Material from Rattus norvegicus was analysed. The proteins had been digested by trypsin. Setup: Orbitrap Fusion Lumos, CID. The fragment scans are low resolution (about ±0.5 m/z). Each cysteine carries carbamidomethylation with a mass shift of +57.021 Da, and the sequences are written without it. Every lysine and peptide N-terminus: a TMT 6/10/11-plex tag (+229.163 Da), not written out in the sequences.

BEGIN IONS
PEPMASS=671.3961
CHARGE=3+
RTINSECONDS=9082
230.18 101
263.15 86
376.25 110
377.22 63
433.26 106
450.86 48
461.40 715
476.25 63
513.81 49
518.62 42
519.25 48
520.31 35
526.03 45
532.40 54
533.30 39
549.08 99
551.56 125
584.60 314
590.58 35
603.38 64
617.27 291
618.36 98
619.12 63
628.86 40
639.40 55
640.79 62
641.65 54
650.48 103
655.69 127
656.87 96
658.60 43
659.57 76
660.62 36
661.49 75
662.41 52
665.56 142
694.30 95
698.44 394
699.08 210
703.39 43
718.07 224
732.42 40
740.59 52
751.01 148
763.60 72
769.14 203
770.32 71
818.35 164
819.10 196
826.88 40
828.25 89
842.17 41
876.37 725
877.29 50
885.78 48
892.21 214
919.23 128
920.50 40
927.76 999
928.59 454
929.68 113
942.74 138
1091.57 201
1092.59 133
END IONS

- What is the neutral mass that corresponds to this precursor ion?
  The neutral mass is 2011.166 Da, from (m/z − 1.00728) × 3.

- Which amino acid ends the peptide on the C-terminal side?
  That is lysine (K).

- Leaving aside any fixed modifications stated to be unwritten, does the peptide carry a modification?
  None to report.

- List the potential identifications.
  FVGGLSWDTSKK - 99%

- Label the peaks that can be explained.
  376.25 y1, 461.40 y4 2+, 655.69 y7 2+, 740.59 y9 2+, 769.14 y10 2+, 818.35 y11 2+, 476.25 b2, 703.39 b5, 1091.57 b8, 665.56 precursor-H2O 3+, 1092.59 b8 M+1

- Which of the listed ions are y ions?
  y1, y4, y7, y9, y10 and y11.

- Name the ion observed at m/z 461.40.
  m/z 461.40 represents y4 2+, namely the last 4 residues (TSKK), charge 2+.

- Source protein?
  Heterogeneous nuclear ribonucleoprotein A/B (Hnrnpab, A6HE59), residues 78 to 89; the same sequence is also encoded elsewhere (other genes: 1).

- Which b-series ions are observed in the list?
  b2, b5 and b8.